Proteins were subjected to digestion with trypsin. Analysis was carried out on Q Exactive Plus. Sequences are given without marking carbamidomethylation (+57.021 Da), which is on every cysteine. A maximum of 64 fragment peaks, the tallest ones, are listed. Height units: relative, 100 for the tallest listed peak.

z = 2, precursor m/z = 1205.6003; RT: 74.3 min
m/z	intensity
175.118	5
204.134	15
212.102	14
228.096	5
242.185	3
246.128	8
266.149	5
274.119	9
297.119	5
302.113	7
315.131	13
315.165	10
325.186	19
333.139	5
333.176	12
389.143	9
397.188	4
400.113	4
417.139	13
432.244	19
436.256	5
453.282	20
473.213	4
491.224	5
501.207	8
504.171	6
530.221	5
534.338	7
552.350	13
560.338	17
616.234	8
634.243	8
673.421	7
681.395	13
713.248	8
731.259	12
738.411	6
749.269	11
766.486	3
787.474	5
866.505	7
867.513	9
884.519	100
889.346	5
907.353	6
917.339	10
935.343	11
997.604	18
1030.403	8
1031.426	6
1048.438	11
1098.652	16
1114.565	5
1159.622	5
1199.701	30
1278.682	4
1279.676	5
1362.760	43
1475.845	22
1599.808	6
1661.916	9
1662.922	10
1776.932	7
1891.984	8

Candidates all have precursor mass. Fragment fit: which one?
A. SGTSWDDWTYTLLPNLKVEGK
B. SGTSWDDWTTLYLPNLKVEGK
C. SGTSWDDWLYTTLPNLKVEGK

C - SGTSWDDWLYTTLPNLKVEGK. Ion types: b and y; matched: 16 for A, 16 for B and 20 for C.

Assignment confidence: 99%
Explained peaks: {"y2": 204.13, "internal-PN": 212.10, "b3-H2O": 228.10, "internal-LK": 242.19, "internal-SW": 274.12, "internal-WD": 302.11, "b4-H2O": 315.13, "y3-H2O": 315.17, "internal-LPN": 325.19, "b4": 333.14, "y3": 333.18, "internal-SWD": 389.14, "internal-WDD": 417.14, "y4": 432.24, "internal-PNLK": 453.28, "b5-H2O": 501.21, "internal-SWDD": 504.17, "internal-DDWL": 530.22, "internal-PNLKV": 552.35, "y5": 560.34, "b6-H2O": 616.23, "b6": 634.24, "y6": 673.42, "internal-PNLKVE": 681.40, "b7-H2O": 731.26, "b7": 749.27, "y7": 787.47, "y8-H2O": 866.51, "y8": 884.52, "a8": 907.35, "b8-H2O": 917.34, "b8": 935.34, "y9": 997.60, "b9": 1048.44, "y10": 1098.65, "y11": 1199.70, "y12": 1362.76, "y13": 1475.85, "y14": 1661.92, "y14 M+1": 1662.92, "y15": 1776.93, "y16": 1891.98}